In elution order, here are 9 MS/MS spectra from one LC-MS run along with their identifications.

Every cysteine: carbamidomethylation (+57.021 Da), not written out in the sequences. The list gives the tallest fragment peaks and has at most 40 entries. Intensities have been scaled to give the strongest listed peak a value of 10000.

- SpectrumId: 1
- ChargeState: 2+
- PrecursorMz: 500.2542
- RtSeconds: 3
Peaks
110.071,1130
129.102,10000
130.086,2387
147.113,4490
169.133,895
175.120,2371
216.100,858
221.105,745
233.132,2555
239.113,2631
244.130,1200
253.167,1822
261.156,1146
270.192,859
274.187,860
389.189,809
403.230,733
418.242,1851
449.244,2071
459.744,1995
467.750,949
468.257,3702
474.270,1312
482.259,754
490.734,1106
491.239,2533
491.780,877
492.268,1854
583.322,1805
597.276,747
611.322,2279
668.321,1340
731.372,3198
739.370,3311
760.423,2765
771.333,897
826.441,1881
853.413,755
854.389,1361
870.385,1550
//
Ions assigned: imm. H (110.071); y1-18 (129.102); y1-17 (130.086); y1 (147.113); a2 (233.132); y2-17 (244.130); y2 (261.156); b3 (389.189); y4 (403.230); prec-64^2+ (468.257); y5 (474.270); b5 (597.276); y6 (611.322); b6 (668.321); b7 (739.370); b8 (853.413)
Sequence: M(+15.99)LQHAAANK
Estimated confidence: 99%
Next best: none in contention
Mass error: -2.9 ppm; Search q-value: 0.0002

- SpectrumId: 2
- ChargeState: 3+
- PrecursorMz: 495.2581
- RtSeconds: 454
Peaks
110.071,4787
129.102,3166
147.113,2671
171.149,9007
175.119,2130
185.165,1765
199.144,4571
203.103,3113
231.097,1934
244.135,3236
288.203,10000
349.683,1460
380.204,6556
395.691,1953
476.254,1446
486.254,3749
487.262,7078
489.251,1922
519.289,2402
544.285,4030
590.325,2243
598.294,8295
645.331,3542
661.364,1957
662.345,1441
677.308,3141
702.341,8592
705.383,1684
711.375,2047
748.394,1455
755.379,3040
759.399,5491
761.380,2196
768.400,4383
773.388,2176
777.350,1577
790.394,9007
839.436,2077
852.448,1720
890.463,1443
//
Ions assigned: y1 (175.119); y5^2+ (244.135); y8-18^2+ (349.683); y5 (487.262); prec-18^3+ (489.251); y6 (544.285); b6 (598.294); y7 (645.331); b7 (711.375); y9-18 (755.379); b8 (768.400); y9 (773.388); b9 (839.436)
Sequence: RGPTGELGATGPAGSR
Estimated confidence: 90%
Next best: none in contention
Mass error: -1.0 ppm; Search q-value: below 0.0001
Probably co-isolated: VHLCQTSAASTGVR/3 at m/z 496.25, with y5 (519.289); y6 (590.325); y7 (661.364); y8 (748.394)

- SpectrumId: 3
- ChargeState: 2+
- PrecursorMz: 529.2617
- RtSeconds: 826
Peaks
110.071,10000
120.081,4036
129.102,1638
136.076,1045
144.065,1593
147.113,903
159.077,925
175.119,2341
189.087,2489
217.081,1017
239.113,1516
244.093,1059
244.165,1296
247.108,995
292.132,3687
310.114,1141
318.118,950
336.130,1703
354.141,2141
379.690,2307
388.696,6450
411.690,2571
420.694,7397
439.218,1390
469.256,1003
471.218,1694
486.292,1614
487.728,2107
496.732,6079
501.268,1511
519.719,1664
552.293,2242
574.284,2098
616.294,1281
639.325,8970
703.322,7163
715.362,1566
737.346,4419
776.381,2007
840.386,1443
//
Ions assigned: y1-18 (129.102); y1 (147.113); a2 (159.077); b3 (244.093); y5 (501.268); y7 (715.362)
Sequence: DAGVDVPEAGK
Estimated confidence: 90%
Next best: none in contention
Mass error: +0.1 ppm; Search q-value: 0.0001
Probably co-isolated: DTHSM(+15.99)FFR/2 at m/z 528.73, with y1 (175.119); b2 (217.081); b3 (354.141); y3 (469.256); y4 (616.294); y5 (703.322); y6 (840.386)

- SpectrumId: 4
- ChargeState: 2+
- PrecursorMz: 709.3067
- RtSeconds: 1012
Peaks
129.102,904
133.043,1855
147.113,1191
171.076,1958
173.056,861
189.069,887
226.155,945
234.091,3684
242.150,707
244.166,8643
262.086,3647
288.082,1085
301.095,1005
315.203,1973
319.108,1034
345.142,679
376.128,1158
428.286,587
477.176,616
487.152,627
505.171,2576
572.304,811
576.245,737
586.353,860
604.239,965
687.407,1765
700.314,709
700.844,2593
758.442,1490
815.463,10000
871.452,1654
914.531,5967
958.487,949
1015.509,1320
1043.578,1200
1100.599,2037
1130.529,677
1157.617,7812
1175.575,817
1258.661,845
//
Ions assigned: y1-18 (129.102); y1 (147.113); b2 (173.056); y2-18 (226.155); y2 (244.166); b3 (288.082); y8 (871.452); y9 (958.487); y10 (1015.509); y11 (1130.529)
Sequence: DGDDGSGDQVDIPK
Estimated confidence: 99%
Next best: none in contention
Mass error: -1.2 ppm; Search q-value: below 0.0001
Probably co-isolated: CTGGEVGATSALAPK/2 at m/z 709.84, with b2 (262.086); y3 (315.203); b3 (319.108); b4 (376.128); y4 (428.286); b5 (505.171); y6 (586.353); b6 (604.239); y7 (687.407); y8 (758.442); y9 (815.463); y10 (914.531); y11 (1043.578); y12 (1100.599); y13 (1157.617); y14 (1258.661)

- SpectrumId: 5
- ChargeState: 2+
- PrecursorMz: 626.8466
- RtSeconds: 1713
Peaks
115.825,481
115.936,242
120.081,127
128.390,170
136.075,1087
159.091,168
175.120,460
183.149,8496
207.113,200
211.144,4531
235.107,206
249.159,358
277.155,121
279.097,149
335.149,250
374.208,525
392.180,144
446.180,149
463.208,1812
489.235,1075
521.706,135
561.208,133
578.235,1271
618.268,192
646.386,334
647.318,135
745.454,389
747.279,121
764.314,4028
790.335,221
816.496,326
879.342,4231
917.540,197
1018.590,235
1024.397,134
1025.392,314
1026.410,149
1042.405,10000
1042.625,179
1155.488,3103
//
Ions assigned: imm. Y (136.075); y1 (175.120); a2 (207.113); b2 (235.107); y6 (646.386); y7 (745.454); y8 (816.496); y9 (917.540); y10 (1018.590)
Sequence: YATTAVTASIVR
Estimated confidence: 90%
Next best: none in contention
Mass error: -2.9 ppm; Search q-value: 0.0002

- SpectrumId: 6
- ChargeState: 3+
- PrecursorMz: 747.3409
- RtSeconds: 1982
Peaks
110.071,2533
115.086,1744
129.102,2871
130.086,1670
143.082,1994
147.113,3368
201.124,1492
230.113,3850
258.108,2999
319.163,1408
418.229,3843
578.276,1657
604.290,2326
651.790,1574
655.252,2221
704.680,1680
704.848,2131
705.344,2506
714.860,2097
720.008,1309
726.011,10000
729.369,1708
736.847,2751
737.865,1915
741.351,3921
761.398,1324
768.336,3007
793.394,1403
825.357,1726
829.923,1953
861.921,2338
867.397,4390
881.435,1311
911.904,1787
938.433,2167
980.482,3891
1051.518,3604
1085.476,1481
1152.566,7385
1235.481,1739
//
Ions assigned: imm. H (110.071); a2 (115.086); y1-18 (129.102); y1-17 (130.086); b2 (143.082); y1 (147.113); a3 (230.113); b3 (258.108); y3 (319.163); y4 (418.229); y11^2+ (578.276); y6 (604.290); y12^2+ (651.790); b6 (655.252); y14-64^2+ (704.848); y14-64^2+ isotope (705.344); prec-64^3+ (726.011); y14^2+ (736.847); y7 (741.351); b7 (768.336); y15^2+ (793.394); b8 (825.357); y16-64^2+ (829.923); y16^2+ (861.921); b17^2+ (911.904); b9 (938.433); b10 (1085.476)
Sequence: AADMEHLGIM(+15.99)GPM(+15.99)IHADVGDK
Estimated confidence: 99%
Next best: none in contention
Mass error: -2.8 ppm; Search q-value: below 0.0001

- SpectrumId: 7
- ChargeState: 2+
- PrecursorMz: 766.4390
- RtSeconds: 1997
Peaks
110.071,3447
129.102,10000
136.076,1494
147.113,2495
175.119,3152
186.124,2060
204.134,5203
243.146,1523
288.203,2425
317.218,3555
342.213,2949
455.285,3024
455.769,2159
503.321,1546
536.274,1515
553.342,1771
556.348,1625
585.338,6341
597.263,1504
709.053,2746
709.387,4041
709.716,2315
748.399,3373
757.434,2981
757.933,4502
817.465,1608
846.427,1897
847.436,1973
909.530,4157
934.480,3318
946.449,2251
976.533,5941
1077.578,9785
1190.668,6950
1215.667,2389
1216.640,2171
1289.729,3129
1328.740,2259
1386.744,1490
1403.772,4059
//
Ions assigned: y1-18 (129.102); y1 (147.113); y2-18 (186.124); y2 (204.134); b2 (243.146); y3 (317.218); b3 (342.213); y5 (503.321); b5 (556.348); prec-18^2+ (757.434); prec-17^2+ (757.933); y10 (976.533); y11 (1077.578); y12 (1190.668); b12 (1215.667); y13 (1289.729); b13 (1328.740); y14-17 (1386.744); y14 (1403.772)
Sequence: KNVLTGSTVESVLGK
Estimated confidence: 99%
Next best: none in contention
Mass error: +1.1 ppm; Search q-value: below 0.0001

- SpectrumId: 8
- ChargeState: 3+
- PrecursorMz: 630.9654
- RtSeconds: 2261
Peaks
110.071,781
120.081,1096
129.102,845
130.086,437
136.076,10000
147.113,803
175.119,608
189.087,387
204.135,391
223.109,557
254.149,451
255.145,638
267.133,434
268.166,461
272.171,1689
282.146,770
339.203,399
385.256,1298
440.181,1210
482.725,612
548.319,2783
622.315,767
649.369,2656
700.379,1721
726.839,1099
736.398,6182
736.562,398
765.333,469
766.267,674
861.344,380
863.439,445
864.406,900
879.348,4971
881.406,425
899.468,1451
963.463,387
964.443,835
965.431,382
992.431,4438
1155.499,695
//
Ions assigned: imm. H (110.071); imm. Y (136.076); y1 (175.119); int ST (189.087); y2-17 (255.145); y2 (272.171); y3 (385.256); b8^2+ (440.181); y4 (548.319); y5 (649.369); y6 (736.398); b8-18 (861.344); b8 (879.348); y7 (899.468); a9 (964.443); b9 (992.431); b10 (1155.499)
Sequence: LPAHDDDDLYSTYIPR
Estimated confidence: 99%
Next best: none in contention
Mass error: -2.7 ppm; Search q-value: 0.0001

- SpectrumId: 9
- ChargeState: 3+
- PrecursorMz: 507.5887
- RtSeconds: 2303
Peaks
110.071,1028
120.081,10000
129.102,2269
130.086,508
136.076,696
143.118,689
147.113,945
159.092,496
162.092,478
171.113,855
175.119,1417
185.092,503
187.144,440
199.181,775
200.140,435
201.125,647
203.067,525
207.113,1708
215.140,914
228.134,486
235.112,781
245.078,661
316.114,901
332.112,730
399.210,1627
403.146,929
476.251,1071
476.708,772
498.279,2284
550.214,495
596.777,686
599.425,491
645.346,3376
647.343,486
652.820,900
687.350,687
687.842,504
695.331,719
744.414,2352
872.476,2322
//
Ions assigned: imm. H (110.071); imm. F (120.081); int AV-28 (143.118); int AV (171.113); y1 (175.119); int VQ-28 (200.140); int SD (203.067); a2 (207.113); int VQ (228.134); int DE (245.078); int DEA (316.114); int SDE (332.112); y3 (399.210); int SDEA (403.146); y4 (498.279); b5 (550.214); y5 (645.346); y12^2+ (687.350); y6 (744.414); y7 (872.476)
Sequence: FSDEAVQVFVSHR
Estimated confidence: 99%
Next best: none in contention
Mass error: +1.5 ppm; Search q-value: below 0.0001

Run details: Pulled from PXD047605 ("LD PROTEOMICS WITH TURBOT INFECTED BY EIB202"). The specimen is from Scophthalmus maximus. The sample: material: liver lipid droplets; time: 48 hours post-injection; treatment: PBS injection (control). For digestion, trypsin was used. The measurements used Q Exactive HF as the mass spectrometer and HCD for fragmentation.